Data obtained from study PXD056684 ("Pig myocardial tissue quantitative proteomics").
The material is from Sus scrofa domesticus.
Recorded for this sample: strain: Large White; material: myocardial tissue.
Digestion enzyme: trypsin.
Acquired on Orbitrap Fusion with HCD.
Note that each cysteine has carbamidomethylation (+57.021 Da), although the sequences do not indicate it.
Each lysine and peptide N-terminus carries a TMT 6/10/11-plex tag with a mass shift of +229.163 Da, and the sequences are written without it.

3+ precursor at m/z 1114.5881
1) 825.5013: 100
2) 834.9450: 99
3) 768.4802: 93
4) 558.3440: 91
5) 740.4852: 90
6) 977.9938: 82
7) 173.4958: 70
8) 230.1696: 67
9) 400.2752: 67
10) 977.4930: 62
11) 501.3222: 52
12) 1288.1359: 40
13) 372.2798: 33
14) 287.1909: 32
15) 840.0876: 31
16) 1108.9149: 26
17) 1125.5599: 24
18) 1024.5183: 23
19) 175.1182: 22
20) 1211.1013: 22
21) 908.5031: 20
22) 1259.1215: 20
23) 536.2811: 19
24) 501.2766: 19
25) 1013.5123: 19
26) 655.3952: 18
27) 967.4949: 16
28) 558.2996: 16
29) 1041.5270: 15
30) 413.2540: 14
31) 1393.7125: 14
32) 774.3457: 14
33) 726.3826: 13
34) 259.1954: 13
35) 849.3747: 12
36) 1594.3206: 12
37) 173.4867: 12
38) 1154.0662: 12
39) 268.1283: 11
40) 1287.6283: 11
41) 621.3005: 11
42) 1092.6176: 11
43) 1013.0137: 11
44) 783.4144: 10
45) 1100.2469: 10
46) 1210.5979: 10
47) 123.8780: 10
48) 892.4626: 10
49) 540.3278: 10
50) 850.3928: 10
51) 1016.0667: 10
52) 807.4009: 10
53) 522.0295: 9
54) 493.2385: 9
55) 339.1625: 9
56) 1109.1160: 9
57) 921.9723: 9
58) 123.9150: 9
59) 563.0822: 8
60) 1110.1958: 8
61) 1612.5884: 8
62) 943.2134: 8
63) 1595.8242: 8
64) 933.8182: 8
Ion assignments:
m/z 175.12: y1
m/z 230.17: intact tag
m/z 259.20: a1
m/z 268.13: GPP[+15.9949] internal
m/z 287.19: b1
m/z 339.16: P[+15.9949]GPA internal
m/z 372.28: a2
m/z 400.28: b2
m/z 493.24: PP[+15.9949]GPAG internal
m/z 501.28: y5
m/z 501.32: b3
m/z 540.33: b4-H2O
m/z 558.30: y6
m/z 558.34: b4
m/z 655.40: b5
m/z 726.38: y8
m/z 740.49: a6
m/z 768.48: b6
m/z 783.41: y9
m/z 825.50: b7
m/z 834.95: y16 2+
m/z 892.46: y17 2+
m/z 967.49: y11
m/z 977.49: y19 2+
m/z 977.99: y19 2+ 13C
m/z 1013.01: y20 2+
m/z 1013.51: y20 2+ 13C
m/z 1016.07: b18 2+
m/z 1024.52: y12
m/z 1041.53: y21 2+
m/z 1092.62: b10
m/z 1108.91: parent-NH3 3+
m/z 1125.56: y13
m/z 1154.07: y24 2+
m/z 1210.60: y25 2+
m/z 1211.10: y25 2+ 13C
m/z 1259.12: y26 2+
m/z 1287.63: y27 2+
ID: GLTGPIGPP[+15.9949]GPAGAP[+15.9949]GDKGETGPSGPAGPTGAR (favoured, 70%)